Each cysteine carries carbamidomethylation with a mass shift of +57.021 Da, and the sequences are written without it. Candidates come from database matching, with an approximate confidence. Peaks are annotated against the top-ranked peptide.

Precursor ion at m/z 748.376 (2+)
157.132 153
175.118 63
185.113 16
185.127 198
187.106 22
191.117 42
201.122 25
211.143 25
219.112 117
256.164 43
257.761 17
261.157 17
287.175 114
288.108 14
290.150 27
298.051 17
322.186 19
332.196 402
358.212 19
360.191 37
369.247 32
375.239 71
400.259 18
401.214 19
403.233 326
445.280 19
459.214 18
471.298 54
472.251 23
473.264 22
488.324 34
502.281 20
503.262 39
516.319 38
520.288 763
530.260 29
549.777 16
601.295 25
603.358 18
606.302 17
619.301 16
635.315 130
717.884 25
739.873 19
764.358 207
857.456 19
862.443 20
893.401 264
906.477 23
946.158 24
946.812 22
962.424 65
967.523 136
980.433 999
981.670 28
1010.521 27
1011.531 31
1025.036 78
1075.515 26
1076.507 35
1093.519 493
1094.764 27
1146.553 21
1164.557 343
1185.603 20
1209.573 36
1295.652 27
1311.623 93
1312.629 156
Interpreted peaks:
980.433 y(8)
520.288 y(4)
1093.519 y(9)
332.196 b(3)
1164.557 y(10)
403.233 b(4)
893.401 y(7)
764.358 y(6)
185.127 b(2)
157.132 a(2)
635.315 y(5)
219.112 internal FA
1311.623 y(11)
375.239 a(4)
962.424 y(8)-18
175.118 y(1)
191.117 internal FA-28
503.262 y(4)-17
516.319 b(5)
1076.507 y(9)-17
488.324 a(5)
1075.515 y(9)-18
201.122 internal LS
1146.553 y(10)-18
502.281 y(4)-18
739.873 precursor-17^2
445.280 internal LFAL
322.186 y(2)
603.358 b(6)
Candidate sequences:
#1 ALFALSEEDPTFR	confident, 99%
PTMs: none; Elemental formula: C68H102N16O22; Calculated mass: 1494.7355 Da; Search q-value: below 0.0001; Species: Ferrimicrobium acidiphilum

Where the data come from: Source organism: Ferrimicrobium acidiphilum DSM 19497. Recorded for this sample: strain: DSM 19497; material: cells. The proteins were cleaved with trypsin. Instrument: Orbitrap Fusion (fragmentation by HCD).